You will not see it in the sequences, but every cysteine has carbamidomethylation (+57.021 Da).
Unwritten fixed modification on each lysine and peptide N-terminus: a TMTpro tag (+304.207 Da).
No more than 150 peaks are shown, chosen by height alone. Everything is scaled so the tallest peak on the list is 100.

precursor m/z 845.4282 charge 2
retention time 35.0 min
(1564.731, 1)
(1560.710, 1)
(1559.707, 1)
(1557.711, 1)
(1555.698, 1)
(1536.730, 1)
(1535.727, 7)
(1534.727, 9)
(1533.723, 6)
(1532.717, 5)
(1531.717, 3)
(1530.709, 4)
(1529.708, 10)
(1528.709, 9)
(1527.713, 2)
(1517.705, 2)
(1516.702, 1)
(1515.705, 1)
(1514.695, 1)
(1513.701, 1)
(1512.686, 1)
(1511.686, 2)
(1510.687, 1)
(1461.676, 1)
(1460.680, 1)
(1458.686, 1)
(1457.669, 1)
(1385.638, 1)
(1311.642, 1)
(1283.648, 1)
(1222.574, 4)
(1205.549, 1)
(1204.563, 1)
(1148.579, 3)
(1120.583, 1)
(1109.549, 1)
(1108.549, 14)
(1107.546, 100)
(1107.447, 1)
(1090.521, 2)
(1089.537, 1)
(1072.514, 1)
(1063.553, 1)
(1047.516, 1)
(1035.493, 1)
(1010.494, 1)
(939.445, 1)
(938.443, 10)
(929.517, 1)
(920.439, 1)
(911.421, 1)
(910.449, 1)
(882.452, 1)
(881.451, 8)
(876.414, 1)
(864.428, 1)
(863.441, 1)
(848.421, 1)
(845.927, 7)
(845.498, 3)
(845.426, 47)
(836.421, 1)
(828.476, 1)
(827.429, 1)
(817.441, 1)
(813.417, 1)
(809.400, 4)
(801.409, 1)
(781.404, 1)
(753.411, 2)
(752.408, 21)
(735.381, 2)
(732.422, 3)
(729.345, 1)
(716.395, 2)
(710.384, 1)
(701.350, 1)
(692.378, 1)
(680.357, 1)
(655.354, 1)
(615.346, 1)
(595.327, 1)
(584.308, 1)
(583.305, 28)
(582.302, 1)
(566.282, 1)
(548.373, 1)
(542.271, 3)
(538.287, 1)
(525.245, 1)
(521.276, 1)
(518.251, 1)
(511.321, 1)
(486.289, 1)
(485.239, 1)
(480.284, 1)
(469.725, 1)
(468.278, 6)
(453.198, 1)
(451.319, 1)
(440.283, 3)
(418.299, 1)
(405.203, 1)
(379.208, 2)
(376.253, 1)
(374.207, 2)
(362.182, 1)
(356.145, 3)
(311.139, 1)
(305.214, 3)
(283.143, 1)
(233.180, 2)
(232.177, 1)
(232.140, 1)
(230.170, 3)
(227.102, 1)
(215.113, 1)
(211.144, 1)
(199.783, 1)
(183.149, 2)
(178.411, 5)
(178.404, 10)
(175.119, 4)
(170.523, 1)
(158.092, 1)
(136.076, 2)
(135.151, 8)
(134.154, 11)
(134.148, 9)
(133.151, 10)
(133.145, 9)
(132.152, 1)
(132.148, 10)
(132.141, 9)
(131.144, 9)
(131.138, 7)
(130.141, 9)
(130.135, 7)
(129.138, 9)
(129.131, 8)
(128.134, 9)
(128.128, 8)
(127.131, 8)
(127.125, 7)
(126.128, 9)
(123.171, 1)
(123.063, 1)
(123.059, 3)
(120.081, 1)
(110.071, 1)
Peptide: YDPEEPIYFGR
Probability correct: 99%
Molecular formula: C73[13C]7H113N15[15N]2O23 | Calculated mass: 1688.8371 Da | Precursor error: +2.8 ppm | Explained intensity: 79% | Bond coverage: 10 of 10 | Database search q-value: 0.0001 | Observed mass: 1688.842 Da
What each peak is: 120.081 [imm. F]; 126.128 [reporter ion]; 127.125 [reporter ion]; 127.131 [reporter ion]; 128.128 [reporter ion]; 128.134 [reporter ion]; 129.131 [reporter ion]; 129.138 [reporter ion]; 130.135 [reporter ion]; 130.141 [reporter ion]; 131.138 [reporter ion]; 131.144 [reporter ion]; 132.141 [reporter ion]; 132.148 [reporter ion]; 132.152 [reporter ion]; 133.145 [reporter ion]; 133.151 [reporter ion]; 134.148 [reporter ion]; 134.154 [reporter ion]; 135.151 [reporter ion]; 136.076 [imm. Y]; 158.092 [y1-NH3]; 175.119 [y1]; 183.149 [internal PI-CO]; 211.144 [internal PI]; 215.113 [y2-NH3]; 227.102 [internal PE]; 232.140 [y2]; 283.143 [internal YF-CO]; 305.214 [cleaved tag]; 311.139 [internal YF]; 356.145 [internal PEE]; 362.182 [y3-NH3]; 374.207 [internal PIY]; 379.208 [y3]; 440.283 [a1]; 453.198 [internal PEEP]; 468.278 [b1]; 521.276 [internal PIYF]; 525.245 [y4-NH3]; 542.271 [y4]; 566.282 [internal PEEPI]; 583.305 [b2]; 584.308 [b2 13C]; 655.354 [y5]; 680.357 [b3]; 729.345 [internal PEEPIY]; 735.381 [y6-NH3]; 752.408 [y6]; 753.411 [y6 13C]; 781.404 [a4]; 809.400 [b4]; 836.421 [parent-H2O^2+]; 845.426 [parent^2+]; 845.927 [parent^2+ 13C]; 863.441 [y7-H2O]; 864.428 [y7-NH3]; 881.451 [y7]; 882.452 [y7 13C]; 910.449 [a5]; 920.439 [b5-H2O]; 938.443 [b5]; 939.445 [b5 13C]; 1010.494 [y8]; 1035.493 [b6]; 1089.537 [y9-H2O]; 1090.521 [y9-NH3]; 1107.546 [y9]; 1108.549 [y9 13C]; 1109.549 [y9 13C2]; 1120.583 [a7]; 1148.579 [b7]; 1204.563 [y10-H2O]; 1205.549 [y10-NH3]; 1222.574 [y10]; 1283.648 [a8]; 1311.642 [b8]

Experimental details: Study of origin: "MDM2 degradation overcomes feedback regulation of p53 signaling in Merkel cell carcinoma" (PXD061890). The sample comes from Homo sapiens. Digestion protease: trypsin. Precursors were fragmented using HCD; instrument: Orbitrap Fusion Lumos.